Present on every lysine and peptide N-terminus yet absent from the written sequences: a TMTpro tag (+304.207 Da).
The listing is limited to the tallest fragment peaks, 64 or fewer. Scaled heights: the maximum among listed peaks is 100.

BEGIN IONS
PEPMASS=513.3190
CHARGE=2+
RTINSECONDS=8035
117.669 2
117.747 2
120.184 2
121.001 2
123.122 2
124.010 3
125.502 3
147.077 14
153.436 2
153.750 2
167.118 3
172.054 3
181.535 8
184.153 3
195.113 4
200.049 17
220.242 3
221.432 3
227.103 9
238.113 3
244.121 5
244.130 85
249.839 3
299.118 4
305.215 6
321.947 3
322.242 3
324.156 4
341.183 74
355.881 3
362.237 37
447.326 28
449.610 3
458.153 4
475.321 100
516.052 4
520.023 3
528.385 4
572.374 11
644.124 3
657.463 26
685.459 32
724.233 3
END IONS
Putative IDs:
1. GIPLPPQ (confidence 50%)
2. GLPLPPQ (confidence 50%)
Marked peaks for the leading candidate:
m/z 147.077: y1
m/z 244.130: y2
m/z 341.183: y3
m/z 362.237: b1
m/z 475.321: b2
m/z 572.374: b3
m/z 685.459: b4
m/z 227.103: y2-NH3
m/z 324.156: y3-NH3
m/z 447.326: a2
m/z 657.463: a4
m/z 167.118: internal PP-CO
m/z 195.113: internal PP
m/z 305.215: whole tag

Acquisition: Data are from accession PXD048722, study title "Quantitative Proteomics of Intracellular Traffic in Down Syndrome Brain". Organism of origin: Mus musculus. The sample was digested using trypsin. Instrument = Orbitrap Fusion.